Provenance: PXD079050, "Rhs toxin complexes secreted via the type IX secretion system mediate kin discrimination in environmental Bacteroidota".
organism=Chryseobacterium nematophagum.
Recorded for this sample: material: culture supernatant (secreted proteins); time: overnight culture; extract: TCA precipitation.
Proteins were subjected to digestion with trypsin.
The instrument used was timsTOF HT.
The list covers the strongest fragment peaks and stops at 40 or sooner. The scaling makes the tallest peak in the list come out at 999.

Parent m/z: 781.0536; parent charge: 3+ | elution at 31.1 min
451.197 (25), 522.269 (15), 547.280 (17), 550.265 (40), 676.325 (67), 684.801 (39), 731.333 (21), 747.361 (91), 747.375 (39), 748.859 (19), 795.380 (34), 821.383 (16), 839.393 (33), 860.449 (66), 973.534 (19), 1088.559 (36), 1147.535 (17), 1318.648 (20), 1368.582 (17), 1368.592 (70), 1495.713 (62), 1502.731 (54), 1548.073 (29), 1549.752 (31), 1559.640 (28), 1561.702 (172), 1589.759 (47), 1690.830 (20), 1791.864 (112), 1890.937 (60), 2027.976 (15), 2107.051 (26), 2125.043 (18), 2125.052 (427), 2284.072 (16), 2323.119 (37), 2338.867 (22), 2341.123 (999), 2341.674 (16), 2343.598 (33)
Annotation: y4 (547.280) | y5 (676.325) | y6 (747.361) | y7 (860.449) | y8 (973.534) | y9 (1088.559) | y11 (1318.648) | y13 (1502.731) | y14 (1589.759) | y14(2+) (795.380) | y15 (1690.830) | y16 (1791.864) | y17 (1890.937) | y18 (2027.976) | y19 (2125.043) | b4 (451.197) | b5 (550.265) | b8 (839.393) | b13 (1368.592) | b13(2+) (684.801) | y19-18 (2107.051) | b8-18 (821.383) | a5 (522.269) | precursor (2341.123)
Peptide call: SEPHVTTSPSTEDLLAEEKDR (very strong)
PTMs: none | Theoretical neutral mass: 2340.1081 Da | Share of listed intensity explained: 66% | Protein match: Protein GrpE (grpE, A0A3M7L9C8) | Residues: 25-45 | Specificity: one end was not made by the enzyme | Stretches of unproven order: S1-E2, P9-S10, T11-E12, E18-R21